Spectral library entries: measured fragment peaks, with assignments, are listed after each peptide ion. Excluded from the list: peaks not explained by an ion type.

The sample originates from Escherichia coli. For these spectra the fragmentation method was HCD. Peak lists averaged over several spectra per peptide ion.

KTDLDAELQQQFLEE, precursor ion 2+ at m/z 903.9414
148.061 194 = y1
233.165 198 = internal-FL-CO
242.152 205 = internal-LQ
257.127 279 = internal-QQ
259.095 1000 = y2-H2O
261.160 180 = internal-FL
277.106 299 = y2
390.195 257 = y3
440.253 354 = b4-H2O
573.290 199 = b5
635.822 308 = b11(2+)
644.326 202 = b6
709.355 419 = b12(2+)
773.372 423 = b7
886.458 535 = b8
1014.515 601 = b9
1015.501 178 = b9 M+1
1142.585 328 = b10
1270.625 347 = b11
1417.704 328 = b12
1530.810 205 = b13
Confidence: 0.99

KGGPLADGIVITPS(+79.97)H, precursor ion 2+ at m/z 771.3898
110.072 263 = H immonium
156.077 184 = y1
212.103 72 = internal-GGP
225.099 210 = y2-H3PO4
322.151 1000 = y3-H3PO4
420.129 115 = y3
423.199 164 = y4-H3PO4
521.177 59 = y4
524.320 81 = b6
639.347 124 = b7
722.404 940 = p-H3PO4(2+)
809.453 138 = b9
908.524 176 = b10
920.486 53 = y9-H3PO4
1021.607 191 = b11
1104.643 118 = b12-H2O
1122.655 459 = b12
Confidence: 0.99